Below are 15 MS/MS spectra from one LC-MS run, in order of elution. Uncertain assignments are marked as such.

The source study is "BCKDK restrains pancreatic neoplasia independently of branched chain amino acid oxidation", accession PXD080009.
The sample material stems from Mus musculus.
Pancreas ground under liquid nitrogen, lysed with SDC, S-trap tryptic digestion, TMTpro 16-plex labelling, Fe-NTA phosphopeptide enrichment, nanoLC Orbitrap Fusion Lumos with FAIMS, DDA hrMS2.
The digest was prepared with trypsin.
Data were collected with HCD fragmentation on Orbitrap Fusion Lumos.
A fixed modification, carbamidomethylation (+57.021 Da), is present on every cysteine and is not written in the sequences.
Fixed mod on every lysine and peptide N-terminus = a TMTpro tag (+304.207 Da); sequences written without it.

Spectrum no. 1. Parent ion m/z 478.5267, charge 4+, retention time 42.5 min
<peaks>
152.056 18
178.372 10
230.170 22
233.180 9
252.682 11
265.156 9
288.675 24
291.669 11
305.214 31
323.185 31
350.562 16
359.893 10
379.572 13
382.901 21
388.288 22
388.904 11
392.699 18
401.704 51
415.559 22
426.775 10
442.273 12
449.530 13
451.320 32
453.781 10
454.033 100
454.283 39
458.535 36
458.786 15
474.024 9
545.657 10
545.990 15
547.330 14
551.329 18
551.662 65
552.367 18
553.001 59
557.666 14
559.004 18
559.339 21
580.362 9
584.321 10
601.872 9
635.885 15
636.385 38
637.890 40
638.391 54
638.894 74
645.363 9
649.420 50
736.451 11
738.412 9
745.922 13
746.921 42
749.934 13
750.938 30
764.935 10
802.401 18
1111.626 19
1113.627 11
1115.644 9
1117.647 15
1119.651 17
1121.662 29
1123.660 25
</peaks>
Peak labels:
288.675,b2++
305.214,tag ion
323.185,b3-H3PO4++
451.320,y1
454.033,precursor-H3PO4++++
454.283,precursor-H3PO4++++ isotope
474.024,precursor-H2O++++
552.367,y2
645.363,b3-H3PO4
649.420,y3
736.451,y4
Sequence: RDS(+79.97)KSPTK
Certainty: fairly confident
Alternatives: none close
Molecular formula: C61[13C]21H143N16[15N]6O26P
Residues the ladder does not order: R1-D2, S3-K4

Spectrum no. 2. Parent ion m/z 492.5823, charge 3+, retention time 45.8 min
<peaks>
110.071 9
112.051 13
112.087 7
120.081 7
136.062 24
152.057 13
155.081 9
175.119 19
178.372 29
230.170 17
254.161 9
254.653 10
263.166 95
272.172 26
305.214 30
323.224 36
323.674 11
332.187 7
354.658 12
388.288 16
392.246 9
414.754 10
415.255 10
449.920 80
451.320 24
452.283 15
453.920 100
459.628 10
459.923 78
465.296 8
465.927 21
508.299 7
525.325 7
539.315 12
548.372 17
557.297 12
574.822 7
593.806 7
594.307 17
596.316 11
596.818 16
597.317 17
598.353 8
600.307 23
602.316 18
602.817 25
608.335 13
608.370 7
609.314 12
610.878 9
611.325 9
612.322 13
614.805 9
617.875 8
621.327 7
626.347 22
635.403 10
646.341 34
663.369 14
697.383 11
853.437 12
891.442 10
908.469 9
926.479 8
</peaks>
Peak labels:
112.087,imm(R-NH3)
120.081,imm(F)
175.119,y1
254.161,y2-H2O
254.653,y4-NH3++
263.166,y4++
272.172,y2
305.214,tag ion
452.283,b1
459.923,precursor-H3PO4+++
508.299,y4-NH3
525.325,y4
539.315,b2
598.353,a3
608.335,b3-H2O
626.347,b3
697.383,b4
853.437,b6-H3PO4
926.479,y9-H3PO4
Sequence: FSSASS(+79.97)PRPR
Certainty: fairly confident
Alternatives: none close
Molecular formula: C54[13C]7H100N17[15N]2O21P
Residues the ladder does not order: S5-S6, P7-R8

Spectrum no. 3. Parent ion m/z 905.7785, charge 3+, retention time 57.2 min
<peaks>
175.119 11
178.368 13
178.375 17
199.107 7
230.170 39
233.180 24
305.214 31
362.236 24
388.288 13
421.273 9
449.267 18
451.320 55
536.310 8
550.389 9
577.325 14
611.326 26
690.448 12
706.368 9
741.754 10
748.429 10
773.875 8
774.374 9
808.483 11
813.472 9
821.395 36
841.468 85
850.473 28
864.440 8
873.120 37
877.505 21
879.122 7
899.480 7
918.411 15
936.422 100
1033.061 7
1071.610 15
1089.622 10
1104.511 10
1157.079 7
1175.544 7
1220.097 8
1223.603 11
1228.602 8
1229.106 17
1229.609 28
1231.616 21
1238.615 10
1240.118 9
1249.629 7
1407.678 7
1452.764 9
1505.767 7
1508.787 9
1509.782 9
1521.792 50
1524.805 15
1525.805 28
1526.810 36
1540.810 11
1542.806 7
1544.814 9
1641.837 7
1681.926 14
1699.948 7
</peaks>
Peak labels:
305.214,tag ion
362.236,b1
421.273,a2
449.267,b2
451.320,y1
536.310,y8-H3PO4++
550.389,y2
577.325,b3
611.326,internal PAASQR
706.368,b4
773.875,b12++
774.374,b12++ isotope
808.483,y5
821.395,b5
841.468,y14-H3PO4++
873.120,precursor-H3PO4+++
877.505,y6-H3PO4
918.411,b6-H2O
936.422,b6
1071.610,y8-H3PO4
1104.511,b8
1175.544,b9
1681.926,y14-H3PO4
Sequence: GSQEDDPAASQRPPS(+79.97)NSGVK
Certainty: fairly confident
Alternatives: GSQEDDPAASQRPPSNS(+79.97)GVK (doubtful)
The doubt is over which residue is modified.
Molecular formula: C97[13C]14H182N29[15N]4O43P
Residues the ladder does not order: P7-A8, S10-R12, P13-S15, N16-G18

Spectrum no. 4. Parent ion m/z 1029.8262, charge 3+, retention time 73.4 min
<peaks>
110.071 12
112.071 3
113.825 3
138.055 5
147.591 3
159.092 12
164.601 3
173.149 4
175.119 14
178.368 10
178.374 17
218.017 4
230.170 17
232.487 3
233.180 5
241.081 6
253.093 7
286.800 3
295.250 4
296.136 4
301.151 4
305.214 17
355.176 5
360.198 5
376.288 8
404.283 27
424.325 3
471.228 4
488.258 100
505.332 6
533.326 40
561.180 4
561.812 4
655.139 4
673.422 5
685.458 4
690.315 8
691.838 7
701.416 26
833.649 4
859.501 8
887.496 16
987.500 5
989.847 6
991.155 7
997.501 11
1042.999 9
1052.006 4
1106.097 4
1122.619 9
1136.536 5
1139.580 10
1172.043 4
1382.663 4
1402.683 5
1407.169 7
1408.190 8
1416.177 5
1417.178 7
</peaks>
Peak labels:
110.071,imm(H)
159.092,imm(W)
175.119,y1
253.093,internal HD
305.214,tag ion
355.176,internal PAW
360.198,y4
376.288,a1
404.283,b1
471.228,y6-NH3
488.258,y6
505.332,a2
533.326,b2
561.812,y9++
673.422,a4
690.315,y8
691.838,b9++
701.416,b4
859.501,a5
887.496,b5
1052.006,y18-H3PO4++
1122.619,y9
1139.580,b7
1382.663,b9
1408.190,b22-H3PO4++
Sequence: VEPAWHDQDETS(+79.97)SVKSDGAGGAR
Certainty: tentative
Alternatives: VEPAWHDQDETSS(+79.97)VKSDGAGGAR (tentative); VEPAWHDQDET(+79.97)SSVKSDGAGGAR (doubtful)
The doubt is over which residue is modified.

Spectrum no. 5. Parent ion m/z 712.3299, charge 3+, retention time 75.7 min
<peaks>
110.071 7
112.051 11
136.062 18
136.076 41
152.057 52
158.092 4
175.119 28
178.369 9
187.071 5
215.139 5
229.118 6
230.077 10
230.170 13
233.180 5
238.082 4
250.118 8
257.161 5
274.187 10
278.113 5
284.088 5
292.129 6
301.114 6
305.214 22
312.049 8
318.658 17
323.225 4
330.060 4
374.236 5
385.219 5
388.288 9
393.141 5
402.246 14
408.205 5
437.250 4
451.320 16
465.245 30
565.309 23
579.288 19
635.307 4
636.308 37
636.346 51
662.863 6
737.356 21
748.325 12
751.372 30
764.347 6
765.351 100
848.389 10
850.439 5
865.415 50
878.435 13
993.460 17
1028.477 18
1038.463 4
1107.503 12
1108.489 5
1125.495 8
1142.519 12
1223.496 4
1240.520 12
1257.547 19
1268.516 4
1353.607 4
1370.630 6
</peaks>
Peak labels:
136.076,imm(Y)
158.092,y1-NH3
175.119,y1
187.071,internal GE
229.118,internal ID
230.077,internal DN
250.118,internal NY-CO
257.161,y2-NH3
274.187,y2
278.113,internal NY
292.129,internal YQ
301.114,internal NGE
305.214,tag ion
385.219,y3-NH3
393.141,internal DNY
402.246,y3
437.250,a1
465.245,b1
565.309,y4
579.288,b2
636.308,b3
636.346,y5
737.356,a4
748.325,b4-NH3
751.372,y6
765.351,b4
848.389,y7-NH3
850.439,a5
865.415,y7
878.435,b5
993.460,b6
1028.477,y8
1107.503,b7
1125.495,y9-NH3
1142.519,y9
1240.520,y10-NH3
1257.547,y10
1353.607,y11-NH3
1370.630,y11
Sequence: CNGEIDNYNDAYQVR
Certainty: confident
Alternatives: none close
Molecular formula: C83[13C]7H136N24[15N]2O32S
Residues the ladder does not order: none

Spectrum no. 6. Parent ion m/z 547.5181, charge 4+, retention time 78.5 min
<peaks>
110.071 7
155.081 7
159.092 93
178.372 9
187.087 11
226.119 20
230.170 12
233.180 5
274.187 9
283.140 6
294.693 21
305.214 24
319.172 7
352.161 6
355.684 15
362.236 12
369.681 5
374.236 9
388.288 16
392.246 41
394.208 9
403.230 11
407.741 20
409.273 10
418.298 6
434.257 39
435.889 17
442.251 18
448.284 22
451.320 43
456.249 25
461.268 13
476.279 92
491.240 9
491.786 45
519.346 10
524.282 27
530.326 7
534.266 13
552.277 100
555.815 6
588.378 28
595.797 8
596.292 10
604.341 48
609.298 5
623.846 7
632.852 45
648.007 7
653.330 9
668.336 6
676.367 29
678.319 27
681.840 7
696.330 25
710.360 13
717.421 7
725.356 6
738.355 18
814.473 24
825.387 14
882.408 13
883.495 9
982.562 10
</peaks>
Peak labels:
110.071,imm(H)
294.693,y2++
305.214,tag ion
392.246,b1
451.320,y1
588.378,y2
676.367,b3
717.421,y3
Sequence: SFHFS(+79.97)S(+79.97)LLSEHK
Certainty: tentative
Alternatives: SFHFS(+79.97)SLLS(+79.97)EHK (doubtful); SFHFSS(+79.97)LLS(+79.97)EHK (doubtful)
The doubt is over which residue is modified.

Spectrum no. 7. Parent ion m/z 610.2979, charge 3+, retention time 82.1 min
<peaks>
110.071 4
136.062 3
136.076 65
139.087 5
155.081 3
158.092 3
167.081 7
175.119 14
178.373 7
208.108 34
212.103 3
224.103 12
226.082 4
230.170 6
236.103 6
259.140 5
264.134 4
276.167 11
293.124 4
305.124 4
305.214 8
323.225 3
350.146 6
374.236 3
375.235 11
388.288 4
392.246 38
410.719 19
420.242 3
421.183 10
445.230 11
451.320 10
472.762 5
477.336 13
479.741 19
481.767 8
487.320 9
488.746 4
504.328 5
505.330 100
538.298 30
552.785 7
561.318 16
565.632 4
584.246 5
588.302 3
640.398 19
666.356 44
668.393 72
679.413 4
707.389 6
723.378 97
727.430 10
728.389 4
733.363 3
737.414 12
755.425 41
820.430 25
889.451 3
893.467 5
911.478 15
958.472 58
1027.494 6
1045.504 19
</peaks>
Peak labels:
136.076,imm(Y)
155.081,internal PG
158.092,y1-NH3
175.119,y1
212.103,internal PGG
259.140,y2-NH3
276.167,y2
305.214,tag ion
375.235,y3
392.246,b1
410.719,y8++
445.230,y9-H3PO4++
477.336,a2
487.320,b2-H2O
488.746,y10-H3PO4++
505.330,b2
538.298,y4
640.398,a3
666.356,y6
668.393,b3
723.378,y7
727.430,a4
737.414,b4-H2O
755.425,b4
820.430,y8
889.451,y9-H3PO4
911.478,b6-H3PO4
Sequence: SLYSSS(+79.97)PGGAYVTR
Certainty: confident
Alternatives: none close
Molecular formula: C71[13C]7H123N18[15N]2O28P
Residues the ladder does not order: S5-S6, G9-A10

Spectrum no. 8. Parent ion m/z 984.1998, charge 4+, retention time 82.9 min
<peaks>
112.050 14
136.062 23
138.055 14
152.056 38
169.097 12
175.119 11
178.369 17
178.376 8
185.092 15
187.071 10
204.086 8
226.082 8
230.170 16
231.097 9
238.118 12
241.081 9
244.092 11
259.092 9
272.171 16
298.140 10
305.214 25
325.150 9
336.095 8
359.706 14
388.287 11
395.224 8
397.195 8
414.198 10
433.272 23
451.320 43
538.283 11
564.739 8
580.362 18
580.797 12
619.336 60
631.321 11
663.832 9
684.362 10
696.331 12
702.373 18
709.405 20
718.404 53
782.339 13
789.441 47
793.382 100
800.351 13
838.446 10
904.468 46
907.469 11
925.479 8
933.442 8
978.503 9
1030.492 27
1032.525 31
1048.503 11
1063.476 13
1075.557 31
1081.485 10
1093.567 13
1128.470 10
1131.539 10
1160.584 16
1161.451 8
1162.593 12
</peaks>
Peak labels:
169.097,internal PA
187.071,internal AD
231.097,internal TE
241.081,internal EE-H2O
244.092,internal DQ
259.092,internal EE
298.140,internal PAE
305.214,tag ion
336.095,internal S(+79.97)PA
414.198,internal VADQ
433.272,b1
451.320,y1
538.283,y7-H2O++
580.362,y2
619.336,b3
709.405,y3
718.404,b4
789.441,b5
838.446,y4
904.468,b6
907.469,y5-H2O
925.479,y5
978.503,y6-H2O
1032.525,b7
1075.557,y7-H2O
1093.567,y7
1160.584,b8
1162.593,y8-H3PO4
Sequence: QADVADQQTTELPAENGETENQS(+79.97)PASEEEK
Certainty: tentative
Alternatives: QADVADQQTTELPAENGETENQSPAS(+79.97)EEEK (tentative)
The doubt is over which residue is modified.

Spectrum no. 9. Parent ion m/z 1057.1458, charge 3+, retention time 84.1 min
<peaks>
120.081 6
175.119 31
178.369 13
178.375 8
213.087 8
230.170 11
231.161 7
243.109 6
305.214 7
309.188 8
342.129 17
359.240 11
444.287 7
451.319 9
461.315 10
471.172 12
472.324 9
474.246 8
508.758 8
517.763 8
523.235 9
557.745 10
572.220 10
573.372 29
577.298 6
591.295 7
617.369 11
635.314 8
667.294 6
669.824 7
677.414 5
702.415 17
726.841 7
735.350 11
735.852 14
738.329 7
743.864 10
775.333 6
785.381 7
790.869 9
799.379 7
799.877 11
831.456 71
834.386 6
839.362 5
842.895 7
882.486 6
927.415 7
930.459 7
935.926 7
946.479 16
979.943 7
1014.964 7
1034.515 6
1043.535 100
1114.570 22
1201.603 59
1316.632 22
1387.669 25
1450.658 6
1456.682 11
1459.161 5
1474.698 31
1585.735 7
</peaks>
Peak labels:
120.081,imm(F)
175.119,y1
213.087,internal PD
231.161,b1++
243.109,internal NQ
305.214,tag ion
309.188,b3-H3PO4++
342.129,internal PDE
359.240,y3
461.315,b1
471.172,internal PDEE
472.324,y4
474.246,b6-H3PO4++
517.763,b7-H3PO4++
523.235,b6++
557.745,b7-H2O++
572.220,internal PDEET
573.372,y5
591.295,b8-H3PO4++
617.369,b3-H3PO4
702.415,y6
735.350,b11-H3PO4++
735.852,b11-H3PO4++ isotope
775.333,b11-H2O++
799.379,b12-H3PO4++
799.877,b12-H3PO4++ isotope
831.456,y7
839.362,b12-H2O++
842.895,b13-H3PO4++
935.926,b15-H3PO4++
946.479,y8
1014.964,b17-H3PO4++
1034.515,b7-H3PO4
1043.535,y9
1114.570,y10
1201.603,y11
1316.632,y12
1387.669,y13
1456.682,y14-H2O
1474.698,y14
1585.735,y15-NH3
Sequence: RSS(+79.97)SNESFSSNQSADSAPDEETLALR
Certainty: tentative
Alternatives: RS(+79.97)SSNESFSSNQSADSAPDEETLALR (tentative)
The doubt is over which residue is modified.

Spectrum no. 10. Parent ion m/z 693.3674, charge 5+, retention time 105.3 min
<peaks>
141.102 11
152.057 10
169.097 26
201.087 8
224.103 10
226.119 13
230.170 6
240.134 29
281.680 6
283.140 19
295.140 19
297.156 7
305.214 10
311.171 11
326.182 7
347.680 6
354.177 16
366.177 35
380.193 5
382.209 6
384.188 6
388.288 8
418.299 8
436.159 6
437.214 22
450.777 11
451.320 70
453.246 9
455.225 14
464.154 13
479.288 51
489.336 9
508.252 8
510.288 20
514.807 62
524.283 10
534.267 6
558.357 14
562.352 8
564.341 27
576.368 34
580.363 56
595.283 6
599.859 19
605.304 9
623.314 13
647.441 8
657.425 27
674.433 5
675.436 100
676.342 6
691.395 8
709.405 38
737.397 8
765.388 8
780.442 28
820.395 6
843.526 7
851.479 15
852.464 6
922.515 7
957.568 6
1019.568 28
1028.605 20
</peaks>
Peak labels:
141.102,internal PA-CO
169.097,internal PA
201.087,internal AE
226.119,internal PAG
240.134,internal AAP
281.680,y2-H2O++
283.140,internal PAGG
297.156,internal AAPG
305.214,tag ion
311.171,internal AAPA
354.177,internal PAGGA
382.209,y4-NH3++
384.188,internal PGSAA
418.299,b1
451.320,y1
453.246,y6-NH3++
455.225,internal PAAGSA
489.336,b2
510.288,y7++
558.357,b3-H2O
562.352,y2-H2O
576.368,b3
580.363,y2
647.441,a4
657.425,b4-H2O
675.436,b4
691.395,y3-H2O
709.405,y3
737.397,y13++
780.442,y4
843.526,b6
851.479,y5
922.515,y6
957.568,b8
1019.568,y7
1028.605,b9
Sequence: LASVPAGGAVAVS(+79.97)AAPGSAAPAAGSAPAAAEEK
Certainty: tentative
Alternatives: LASVPAGGAVAVSAAPGS(+79.97)AAPAAGSAPAAAEEK (doubtful)
The doubt is over which residue is modified.

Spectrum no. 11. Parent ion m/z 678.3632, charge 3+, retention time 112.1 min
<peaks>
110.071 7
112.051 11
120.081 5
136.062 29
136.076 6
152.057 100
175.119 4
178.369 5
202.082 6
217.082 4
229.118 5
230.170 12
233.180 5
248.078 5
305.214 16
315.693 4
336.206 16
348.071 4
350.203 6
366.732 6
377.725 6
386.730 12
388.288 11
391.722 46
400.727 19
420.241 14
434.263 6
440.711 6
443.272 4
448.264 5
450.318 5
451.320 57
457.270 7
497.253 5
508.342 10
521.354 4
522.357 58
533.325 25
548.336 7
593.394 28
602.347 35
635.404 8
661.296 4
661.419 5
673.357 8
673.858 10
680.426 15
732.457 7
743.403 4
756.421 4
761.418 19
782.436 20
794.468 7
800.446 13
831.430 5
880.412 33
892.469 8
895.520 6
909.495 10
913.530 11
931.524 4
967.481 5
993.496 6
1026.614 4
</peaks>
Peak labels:
305.214,tag ion
420.241,b1
451.320,y1
522.357,y2
533.325,b2
593.394,y3
602.347,b3-H3PO4
680.426,y4
794.468,y5
800.446,b5-H3PO4
880.412,b5-H2O
892.469,y6-NH3
909.495,y6
913.530,b6-H3PO4
993.496,b6-H2O
1026.614,b7-H3PO4
Sequence: DLS(+79.97)PTLLDNSAAK
Certainty: confident
Alternatives: none close
Molecular formula: C73[13C]14H148N17[15N]4O31P
Residues the ladder does not order: S3-L7

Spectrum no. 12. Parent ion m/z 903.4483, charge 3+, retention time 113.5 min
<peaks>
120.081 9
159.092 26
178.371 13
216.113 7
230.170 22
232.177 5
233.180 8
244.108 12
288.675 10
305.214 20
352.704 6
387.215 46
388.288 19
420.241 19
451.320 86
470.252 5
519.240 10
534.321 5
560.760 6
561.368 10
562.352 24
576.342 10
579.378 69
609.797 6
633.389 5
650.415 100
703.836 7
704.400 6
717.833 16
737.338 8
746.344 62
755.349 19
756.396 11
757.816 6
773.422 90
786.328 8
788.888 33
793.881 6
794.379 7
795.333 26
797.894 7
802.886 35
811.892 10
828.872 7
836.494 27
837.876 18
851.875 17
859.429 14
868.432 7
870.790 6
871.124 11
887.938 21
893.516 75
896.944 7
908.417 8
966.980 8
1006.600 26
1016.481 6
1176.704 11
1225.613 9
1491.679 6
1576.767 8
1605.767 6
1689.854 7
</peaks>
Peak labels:
159.092,imm(W)
216.113,internal GW-CO
244.108,internal GW
288.675,b2++
305.214,tag ion
352.704,b3++
387.215,b4-H3PO4++
420.241,b1
451.320,y1
519.240,b6-H2O++
561.368,y2-H2O
562.352,y2-NH3
576.342,b2
579.378,y2
609.797,b8-H3PO4++
633.389,y3-NH3
650.415,y3
704.400,b3
717.833,b10-H3PO4++
746.344,b11-H3PO4++
757.816,b10-H2O++
773.422,b4-H3PO4
786.328,b11-H2O++
795.333,b11++
802.886,b12-H3PO4++
836.494,y4
851.875,b12++
859.429,b13-H3PO4++
870.790,precursor-H3PO4+++
871.124,precursor-H3PO4+++ isotope
887.938,b14-H3PO4++
893.516,y5
908.417,b13++
1006.600,y6
1176.704,y8
1491.679,b11-H3PO4
Sequence: DRQS(+79.97)PSTCSEGLLGWAQK
Certainty: confident
Alternatives: none close
Molecular formula: C100[13C]14H185N28[15N]4O39PS
Residues the ladder does not order: S4-E10

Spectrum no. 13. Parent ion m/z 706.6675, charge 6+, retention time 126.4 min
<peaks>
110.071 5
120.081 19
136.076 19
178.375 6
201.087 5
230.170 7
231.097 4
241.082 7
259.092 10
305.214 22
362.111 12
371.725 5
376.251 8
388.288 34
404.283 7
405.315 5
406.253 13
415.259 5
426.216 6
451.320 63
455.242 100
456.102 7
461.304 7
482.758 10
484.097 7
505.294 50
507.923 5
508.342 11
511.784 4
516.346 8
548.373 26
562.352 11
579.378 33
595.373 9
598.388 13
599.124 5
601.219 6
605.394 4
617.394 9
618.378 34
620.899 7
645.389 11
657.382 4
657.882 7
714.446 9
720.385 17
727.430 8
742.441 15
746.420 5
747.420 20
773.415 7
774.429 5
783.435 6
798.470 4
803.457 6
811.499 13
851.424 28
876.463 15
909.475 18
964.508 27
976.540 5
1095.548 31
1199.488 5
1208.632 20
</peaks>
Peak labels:
110.071,imm(H)
120.081,imm(F)
136.076,imm(Y)
305.214,tag ion
371.725,y3++
376.251,b1
451.320,y1
505.294,b2
562.352,y2-NH3
579.378,y2
605.394,internal TKA
618.378,b3
742.441,y3
747.420,b4
876.463,b5
976.540,y5
Sequence: AELEEMEEVHPS(+79.97)DEEEEETKAESFYQK
Certainty: tentative
Alternatives: AELEEMEEVHPSDEEEEET(+79.97)KAESFYQK (doubtful)
The doubt is over which residue is modified.

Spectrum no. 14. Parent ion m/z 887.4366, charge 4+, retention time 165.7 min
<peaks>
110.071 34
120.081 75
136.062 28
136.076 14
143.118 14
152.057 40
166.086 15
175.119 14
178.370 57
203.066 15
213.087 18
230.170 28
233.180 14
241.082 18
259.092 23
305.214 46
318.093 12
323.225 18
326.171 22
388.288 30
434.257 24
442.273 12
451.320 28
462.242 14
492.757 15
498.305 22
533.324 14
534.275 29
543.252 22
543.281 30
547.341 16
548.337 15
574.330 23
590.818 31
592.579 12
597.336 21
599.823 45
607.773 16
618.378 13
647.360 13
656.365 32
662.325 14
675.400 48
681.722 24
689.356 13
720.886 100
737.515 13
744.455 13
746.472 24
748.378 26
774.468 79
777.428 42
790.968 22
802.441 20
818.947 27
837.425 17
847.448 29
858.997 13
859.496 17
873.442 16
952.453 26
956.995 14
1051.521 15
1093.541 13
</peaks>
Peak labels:
110.071,imm(H)
203.066,y2-H3PO4
305.214,tag ion
318.093,y3-H3PO4
492.757,b7++
534.275,b8-H2O++
543.281,b8++
590.818,b9-H2O++
599.823,b9++
647.360,b10-H2O++
656.365,b10++
720.886,b11++
748.378,b5
777.428,b12++
818.947,b13-H2O++
837.425,y5-H3PO4
847.448,b6
952.453,y6-H3PO4
956.995,b15++
1051.521,y7-H3PO4
1093.541,b18++
Sequence: GSSPDVHTLLEITEESDAVLVDKSDS(+79.97)D
Certainty: fairly confident
Alternatives: none close
Molecular formula: C135[13C]14H243N32[15N]4O60P
Residues the ladder does not order: G1-D5, T13-E15, S16-A18, V19-D27

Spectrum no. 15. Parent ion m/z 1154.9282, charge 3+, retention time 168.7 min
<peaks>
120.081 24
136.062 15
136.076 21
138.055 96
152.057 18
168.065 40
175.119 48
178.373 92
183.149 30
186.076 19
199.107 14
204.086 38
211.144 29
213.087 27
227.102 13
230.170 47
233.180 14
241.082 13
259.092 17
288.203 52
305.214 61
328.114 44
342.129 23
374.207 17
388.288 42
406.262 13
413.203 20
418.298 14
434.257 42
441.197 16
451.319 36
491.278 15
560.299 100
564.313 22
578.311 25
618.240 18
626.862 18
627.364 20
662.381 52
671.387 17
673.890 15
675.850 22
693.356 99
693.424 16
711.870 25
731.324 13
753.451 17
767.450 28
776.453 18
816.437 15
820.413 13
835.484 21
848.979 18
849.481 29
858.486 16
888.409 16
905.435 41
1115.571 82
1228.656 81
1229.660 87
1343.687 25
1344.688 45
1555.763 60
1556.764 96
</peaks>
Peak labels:
120.081,imm(F)
136.076,imm(Y)
175.119,y1
183.149,internal PI-CO
211.144,internal PI
213.087,internal PD
288.203,y2
305.214,tag ion
328.114,internal PDD
342.129,internal PDE
374.207,internal PIY
406.262,a1
434.257,b1
441.197,internal IPDD
491.278,b2
560.299,b3-H3PO4
564.313,y4
618.240,internal PDEFE
626.862,b6-H3PO4++
627.364,b6-H3PO4++ isotope
662.381,b7-H3PO4++
675.850,b6++
693.356,y5
693.424,internal PYK
731.324,internal PDEFEL
767.450,b9-H3PO4++
816.437,b9++
820.413,b5-H3PO4
848.979,b10-H3PO4++
849.481,b10-H3PO4++ isotope
888.409,y7-NH3
905.435,y7
1115.571,y9
1228.656,y10
1229.660,y10 isotope
1343.687,y11
1555.763,y13
1556.764,y13 isotope
Sequence: EGS(+79.97)PYKAPIYIPDDIPIPDEFELR
Certainty: confident
Alternatives: none close
Molecular formula: C145[13C]14H243N30[15N]4O49P
Residues the ladder does not order: S3-K6, A7-I9, Y10-I11, P12-D13, P16-I17, P18-D19, F21-E22